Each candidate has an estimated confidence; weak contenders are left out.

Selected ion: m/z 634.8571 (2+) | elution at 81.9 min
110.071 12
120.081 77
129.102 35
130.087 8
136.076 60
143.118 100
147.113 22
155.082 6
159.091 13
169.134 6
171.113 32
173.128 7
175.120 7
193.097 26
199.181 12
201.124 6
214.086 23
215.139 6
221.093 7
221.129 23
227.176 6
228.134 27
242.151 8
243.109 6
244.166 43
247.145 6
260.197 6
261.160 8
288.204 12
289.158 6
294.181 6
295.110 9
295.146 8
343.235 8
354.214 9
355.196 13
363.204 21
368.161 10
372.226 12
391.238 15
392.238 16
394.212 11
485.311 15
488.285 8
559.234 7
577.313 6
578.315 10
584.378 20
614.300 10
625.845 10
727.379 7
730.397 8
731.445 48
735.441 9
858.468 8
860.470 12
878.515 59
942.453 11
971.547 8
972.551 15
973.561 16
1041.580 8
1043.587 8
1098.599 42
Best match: GIGYFFVLQPK (0.99)
Modifications: none | Calculated monoisotopic mass: 1267.6965 Da | Precursor mass error: +2.5 ppm | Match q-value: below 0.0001 | Source protein: A disintegrin and metalloproteinase with thrombospondin motifs 1 (Adamts1, P97857) | Protein positions: 667-677 | Neutral mass: 1267.700 Da | Stretches of unproven order: G1-I2
Assignments: 147.11 y1; 244.17 y2; 372.23 y3; 485.31 y4; 584.38 y5; 731.45 y6; 878.52 y7; 1041.58 y8; 1098.60 y9; 171.11 b2; 228.13 b3; 129.10 y1-H2O; 130.09 y1-NH3; 354.21 y3-H2O; 355.20 y3-NH3; 143.12 a2; 193.10 int. GY-CO; 221.09 int. GY; 242.15 int. LQ; 247.15 int. FV; 295.15 int. FF; 368.16 int. GYF; 394.21 int. FFV; 488.29 int. FVLQ; 120.08 imm F; 136.08 imm Y

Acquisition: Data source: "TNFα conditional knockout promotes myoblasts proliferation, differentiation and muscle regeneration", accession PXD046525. The sample was taken from Mus musculus. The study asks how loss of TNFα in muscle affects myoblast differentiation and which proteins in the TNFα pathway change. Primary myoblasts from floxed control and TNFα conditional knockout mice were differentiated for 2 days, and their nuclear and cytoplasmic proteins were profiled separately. Sample conditions: material: primary myoblasts; genotype: floxed control (Tnf flox); time: 2 days differentiation; extract: nuclear protein fraction. Protein cleavage by trypsin. Which instrument and fragmentation? Orbitrap Exploris 480 and HCD.